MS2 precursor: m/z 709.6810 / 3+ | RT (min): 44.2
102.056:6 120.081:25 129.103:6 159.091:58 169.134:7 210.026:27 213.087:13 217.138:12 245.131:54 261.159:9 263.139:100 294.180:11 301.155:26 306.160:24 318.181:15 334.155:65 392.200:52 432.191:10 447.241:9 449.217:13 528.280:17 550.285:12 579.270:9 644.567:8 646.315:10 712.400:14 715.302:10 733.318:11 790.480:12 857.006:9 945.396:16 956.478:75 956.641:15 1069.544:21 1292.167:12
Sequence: YTGPADQPDIIDEAISFFK
Est. probability: 0.90
Not ruled out: none
Modified residues: none
Molecular formula: C98H143N21O32
Monoisotopic mass: 2126.0208 Da
Precursor error: +0.2 ppm
Matched intensity: 27%
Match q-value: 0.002
From protein: Actin-related protein 2/3 complex subunit 3 (ACA1_149260, L8HDC1)
Location: 20-38
Assigned peaks: 102.056 = E immonium | 120.081 = F immonium | 129.103 = y1-H2O | 294.180 = y2 | 528.280 = y4 | 712.400 = y6 | 715.302 = b7-H2O | 733.318 = b7 | 945.396 = b9 | 956.478 = y8 | 1069.544 = y9

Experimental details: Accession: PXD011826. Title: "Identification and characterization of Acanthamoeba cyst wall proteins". Sample origin: Acanthamoeba castellanii str. Neff. The sample: strain: Neff; material: purified mature cyst walls. Proteins were proteolysed with trypsin.